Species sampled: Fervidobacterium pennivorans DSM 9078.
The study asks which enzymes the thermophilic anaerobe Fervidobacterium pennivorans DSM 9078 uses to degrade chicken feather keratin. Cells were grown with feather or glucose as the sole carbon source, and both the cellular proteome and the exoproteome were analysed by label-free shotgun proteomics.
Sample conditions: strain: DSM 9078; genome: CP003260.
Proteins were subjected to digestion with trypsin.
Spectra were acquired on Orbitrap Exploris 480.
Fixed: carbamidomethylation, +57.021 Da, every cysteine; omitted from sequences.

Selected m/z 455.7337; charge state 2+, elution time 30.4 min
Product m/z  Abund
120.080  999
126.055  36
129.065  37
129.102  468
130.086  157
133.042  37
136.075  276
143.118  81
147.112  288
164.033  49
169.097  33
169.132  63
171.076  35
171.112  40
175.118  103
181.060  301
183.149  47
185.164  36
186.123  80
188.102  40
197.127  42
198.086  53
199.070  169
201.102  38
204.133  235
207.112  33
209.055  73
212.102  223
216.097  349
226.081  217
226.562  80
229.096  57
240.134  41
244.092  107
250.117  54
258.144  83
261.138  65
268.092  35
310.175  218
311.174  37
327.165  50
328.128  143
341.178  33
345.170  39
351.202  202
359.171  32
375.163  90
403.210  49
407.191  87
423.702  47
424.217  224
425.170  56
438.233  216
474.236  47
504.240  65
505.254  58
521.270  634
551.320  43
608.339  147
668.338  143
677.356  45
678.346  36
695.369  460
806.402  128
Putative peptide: SQSGLSFGK
Assignment confidence: 0.99
PTMs: none
Molecular formula: C39H63N11O14
Mass error: -3.0 ppm
Intensity explained: 52%
Bonds covered: 7 of 8
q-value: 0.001
Peptide ends: one end was not made by the enzyme
Order not fixed by the main ion series: S1-Q2
Peak labels: Imm-F 120.080; y_1-H2O 129.102; y_1-NH3 130.086; int GL-CO 143.118; y_1 147.112; int GL 171.112; y_2-H2O 186.123; a_2 188.102; b_2-H2O 198.086; b_2-NH3 199.070; y_2 204.133; b_2 216.097; int SGL-H2O 240.134; int SGL 258.144; y_3 351.202; y_8-H2O++ 403.210; y_4 438.233; y_5 551.320; y_6 608.339; y_7-H2O 677.356; y_7-NH3 678.346; y_7 695.369; y_8-NH3 806.402